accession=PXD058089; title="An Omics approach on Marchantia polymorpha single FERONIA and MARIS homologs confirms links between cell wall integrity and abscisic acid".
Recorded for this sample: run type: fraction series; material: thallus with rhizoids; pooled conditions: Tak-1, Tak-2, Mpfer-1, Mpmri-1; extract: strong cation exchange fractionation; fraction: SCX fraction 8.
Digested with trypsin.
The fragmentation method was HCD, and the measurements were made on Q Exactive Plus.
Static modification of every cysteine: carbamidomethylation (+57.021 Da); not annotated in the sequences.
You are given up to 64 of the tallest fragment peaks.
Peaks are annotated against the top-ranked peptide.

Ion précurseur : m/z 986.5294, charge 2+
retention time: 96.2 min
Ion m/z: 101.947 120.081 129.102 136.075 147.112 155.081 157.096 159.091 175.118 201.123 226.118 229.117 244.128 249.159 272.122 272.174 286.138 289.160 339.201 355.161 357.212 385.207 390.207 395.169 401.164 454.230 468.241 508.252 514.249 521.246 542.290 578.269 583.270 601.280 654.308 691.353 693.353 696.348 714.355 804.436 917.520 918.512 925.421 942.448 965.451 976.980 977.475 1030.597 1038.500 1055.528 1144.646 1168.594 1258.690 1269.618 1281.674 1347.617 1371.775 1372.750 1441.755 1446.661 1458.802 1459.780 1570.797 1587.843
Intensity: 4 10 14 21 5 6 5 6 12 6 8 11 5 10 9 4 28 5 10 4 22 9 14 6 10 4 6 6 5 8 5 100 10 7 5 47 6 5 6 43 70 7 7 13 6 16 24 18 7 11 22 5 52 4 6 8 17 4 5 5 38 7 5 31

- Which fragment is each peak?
  y(1) at 175.12, y(2) at 289.16, y(3) at 390.21, y(4) at 521.25, y(5) at 578.27, y(6) at 691.35, y(7) at 804.44, y(8) at 917.52, y(9) at 1030.60, y(10) at 1144.65, y(11) at 1258.69, y(12) at 1371.78, y(13) at 1458.80, y(14) at 1587.84, b(2) at 229.12, b(3) at 286.14, b(4) at 385.21, b(5) at 514.25, b(6) at 601.28, b(7) at 714.36, b(9) at 942.45, b(10) at 1055.53, b(6)-18 at 583.27, b(7)-18 at 696.35, b(9)-17 at 925.42, b(10)-17 at 1038.50, a(2) at 201.12, a(4) at 357.21, internal GV-28 at 129.10, internal GV at 157.10, internal DGV at 272.12, internal DGVE at 401.16

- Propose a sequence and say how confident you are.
  #1 IDGVESLNNILLIGMTNR (99%)

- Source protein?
  Vesicle-fusing ATPase (Mp_6g00330, A0AAF6BM07), residues 385 to 402; it is shared, with other genes numbering 1.

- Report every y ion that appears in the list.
  y1, y2, y3, y4, y5, y6, y7, y8, y9, y10, y11, y12, y13 and y14.